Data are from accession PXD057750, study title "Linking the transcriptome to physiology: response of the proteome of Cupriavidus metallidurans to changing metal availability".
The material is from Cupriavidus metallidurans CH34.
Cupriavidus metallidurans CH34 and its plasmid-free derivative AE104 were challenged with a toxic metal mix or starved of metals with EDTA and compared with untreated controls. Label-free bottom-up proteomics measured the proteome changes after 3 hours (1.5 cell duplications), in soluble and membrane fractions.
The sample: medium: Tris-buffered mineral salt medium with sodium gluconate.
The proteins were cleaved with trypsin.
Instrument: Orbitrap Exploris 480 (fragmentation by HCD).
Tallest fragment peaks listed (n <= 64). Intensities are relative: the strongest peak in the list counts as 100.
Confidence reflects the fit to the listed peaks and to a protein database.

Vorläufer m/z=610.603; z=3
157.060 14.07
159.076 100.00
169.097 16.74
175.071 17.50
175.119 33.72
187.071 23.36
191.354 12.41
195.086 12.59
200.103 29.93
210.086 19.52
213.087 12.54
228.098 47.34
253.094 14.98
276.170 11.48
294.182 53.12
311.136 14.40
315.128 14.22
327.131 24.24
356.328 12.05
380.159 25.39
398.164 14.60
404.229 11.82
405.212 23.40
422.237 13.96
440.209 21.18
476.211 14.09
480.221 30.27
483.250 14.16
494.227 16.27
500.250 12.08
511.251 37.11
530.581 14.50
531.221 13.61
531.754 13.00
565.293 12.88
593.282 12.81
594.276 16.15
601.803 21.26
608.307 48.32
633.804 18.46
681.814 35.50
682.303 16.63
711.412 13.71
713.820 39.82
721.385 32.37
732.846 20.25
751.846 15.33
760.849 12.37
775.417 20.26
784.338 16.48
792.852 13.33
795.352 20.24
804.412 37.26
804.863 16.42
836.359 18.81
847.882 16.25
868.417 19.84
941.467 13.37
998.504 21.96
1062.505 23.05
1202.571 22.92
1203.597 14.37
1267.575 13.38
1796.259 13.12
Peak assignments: 294.182 = y(2) +FK, 422.237 = y(3) +Q, 608.307 = y(5) +GE, 721.385 = y(6) +L, 868.417 = y(7) +M[Oxidation], 1062.505 = y(9) +GH, 531.754 = y(9)++, 633.804 = y(11)++ +GF, 713.820 = y(12)++ +C[Carbamidomethyl], 792.852 = y(14)++ +GT, 836.359 = y(15)++ +S, 159.076 = b(2) +AS, 276.170 = y(2)-H2O, 404.229 = y(3)-H2O, 405.212 = y(3)-NH3, 998.504 = y(9)-CH4SO, 601.803 = y(11)-CH4SO++, 681.814 = y(12)-CH4SO++, 760.849 = y(14)-CH4SO++, 784.338 = y(14)-NH3++, 228.098 = b(3)-H2O, 315.128 = GEQ internal
Call: ASSGTC[Carbamidomethyl]GFGHM[Oxidation]LGEQFK [99%]
Modifications: carbamidomethylation on C6 and oxidation on M11 | Share of listed intensity explained: 44% | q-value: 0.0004 | Precursor neutral mass: 1828.787 Da | Peptide ends: one end was not made by the enzyme | Residues whose order the peaks leave open: A1-S2, G4-T5, G7-F8, G9-H10, G13-E14, F16-K17